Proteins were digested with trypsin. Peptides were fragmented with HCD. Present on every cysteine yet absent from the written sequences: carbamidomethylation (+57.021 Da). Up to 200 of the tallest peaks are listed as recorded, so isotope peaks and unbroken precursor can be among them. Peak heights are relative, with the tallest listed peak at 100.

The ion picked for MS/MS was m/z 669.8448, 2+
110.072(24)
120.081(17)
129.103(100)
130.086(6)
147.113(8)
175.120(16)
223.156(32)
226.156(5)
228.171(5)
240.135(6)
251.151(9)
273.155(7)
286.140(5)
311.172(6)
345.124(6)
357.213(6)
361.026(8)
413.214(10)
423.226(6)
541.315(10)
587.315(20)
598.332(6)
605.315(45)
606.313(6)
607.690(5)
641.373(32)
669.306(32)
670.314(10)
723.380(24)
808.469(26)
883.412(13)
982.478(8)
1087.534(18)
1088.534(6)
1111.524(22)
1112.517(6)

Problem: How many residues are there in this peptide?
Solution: Length: 11 residues.

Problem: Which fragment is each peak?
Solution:
y_1 147.113
y_3 413.214
y_6 723.380
y_7 883.412
y_8 982.478
y_9 1111.524
b_2 228.171
b_3 357.213
y_1-H2O 129.103
y_1-NH3 130.086
int. PNV 311.172
immonium H 110.072

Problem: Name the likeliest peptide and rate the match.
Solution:
1. VKEVCPNVHEK: secure, 99%

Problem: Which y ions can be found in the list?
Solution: y1, y3, y6, y7, y8 and y9.

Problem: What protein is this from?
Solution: Fatty acyl-CoA reductase 2 (FAR2, Q96K12, Homo sapiens), residues 68 to 78.